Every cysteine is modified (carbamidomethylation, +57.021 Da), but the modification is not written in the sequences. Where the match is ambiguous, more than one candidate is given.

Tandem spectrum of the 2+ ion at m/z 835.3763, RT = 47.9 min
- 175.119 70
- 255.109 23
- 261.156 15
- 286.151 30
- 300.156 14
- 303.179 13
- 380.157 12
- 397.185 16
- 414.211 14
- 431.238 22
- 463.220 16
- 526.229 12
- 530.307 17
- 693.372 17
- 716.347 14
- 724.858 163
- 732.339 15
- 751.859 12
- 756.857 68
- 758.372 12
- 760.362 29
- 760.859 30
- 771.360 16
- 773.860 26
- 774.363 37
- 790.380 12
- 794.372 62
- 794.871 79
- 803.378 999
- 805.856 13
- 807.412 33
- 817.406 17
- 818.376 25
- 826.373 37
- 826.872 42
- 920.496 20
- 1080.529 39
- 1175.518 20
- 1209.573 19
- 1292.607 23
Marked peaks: 175.119 = y1; 303.179 = y2; 431.238 = y3; 530.307 = y4; 693.372 = y5; 807.412 = y6; 920.496 = y7; 1080.529 = y8; 1209.573 = y9; 756.857 = y11^2; 414.211 = y3-NH3; 790.380 = y6-NH3; 1292.607 = y10-CH4SO; 724.858 = y11-CH4SO^2; 397.185 = b3-CH4SO; 526.229 = b4-CH4SO; 1175.518 = b9-CH4SO; 286.151 = a2; 803.378 = precursor-CH4SO^2; 826.373 = precursor-H2O^2; 826.872 = precursor-NH3^2
Best hit: [Acetyl]-DRM[Oxidation]ECLNYVQQR [90%]
Modified residues: acetylation on the N-terminus and oxidation on M3 | Formula: C67H108N22O24S2 | Calculated mass: 1668.7348 Da | Error: +1.9 ppm | Explained intensity: 78% | Cleavages seen: 10 of 11 | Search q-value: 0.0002 | Observed mass: 1668.738 Da | Stretches of unproven order: R2-M3

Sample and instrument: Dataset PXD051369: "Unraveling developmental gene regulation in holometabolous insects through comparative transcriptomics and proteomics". The analysed material came from Bombyx mori. The sample: material: whole animal; time: pupa, day 3 post-pupation; stage: pupa. Protease: trypsin. Fragmentation by HCD; spectra measured on Orbitrap Exploris 480.